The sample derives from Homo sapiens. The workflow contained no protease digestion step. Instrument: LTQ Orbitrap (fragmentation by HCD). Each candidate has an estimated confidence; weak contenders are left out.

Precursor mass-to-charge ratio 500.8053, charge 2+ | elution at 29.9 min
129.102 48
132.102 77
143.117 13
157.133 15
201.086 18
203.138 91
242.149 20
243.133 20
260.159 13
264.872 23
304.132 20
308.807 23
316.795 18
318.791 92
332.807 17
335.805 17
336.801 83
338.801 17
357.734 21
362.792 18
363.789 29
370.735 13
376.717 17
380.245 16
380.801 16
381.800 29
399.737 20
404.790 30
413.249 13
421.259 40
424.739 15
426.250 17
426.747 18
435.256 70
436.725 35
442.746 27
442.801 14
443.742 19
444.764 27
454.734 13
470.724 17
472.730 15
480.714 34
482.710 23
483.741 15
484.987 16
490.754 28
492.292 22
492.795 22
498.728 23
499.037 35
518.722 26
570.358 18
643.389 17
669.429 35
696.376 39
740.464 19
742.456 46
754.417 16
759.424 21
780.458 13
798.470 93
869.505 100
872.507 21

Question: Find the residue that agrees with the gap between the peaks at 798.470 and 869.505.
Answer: Delta = 71.035; match: alanine (A) (residue mass 71.037).

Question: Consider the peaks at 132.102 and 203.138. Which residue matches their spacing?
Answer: The spacing comes out at 71.036. That corresponds to alanine (A), residue mass 71.037.

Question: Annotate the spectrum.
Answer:
b_8: 869.505
b_7: 798.470
y_2: 203.138
y_1: 132.102
b_8^2: 435.256
b_6: 669.429
precursor-NH3^2 iso1: 492.795
precursor-NH3^2: 492.292
y_8: 872.507
y_7: 759.424
b_7^2: 399.737
b_8-NH3^2: 426.747
b_5: 570.358
b_8-H2O^2: 426.250
b_7-H2O: 780.458

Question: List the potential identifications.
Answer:
- KLKEAVEAI: 0.95
- KLLKDAEAL: 0.05
Another sequence also explains some of the peaks.

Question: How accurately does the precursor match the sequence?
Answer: theoretical_mz=500.8055; error=-0.4 ppm.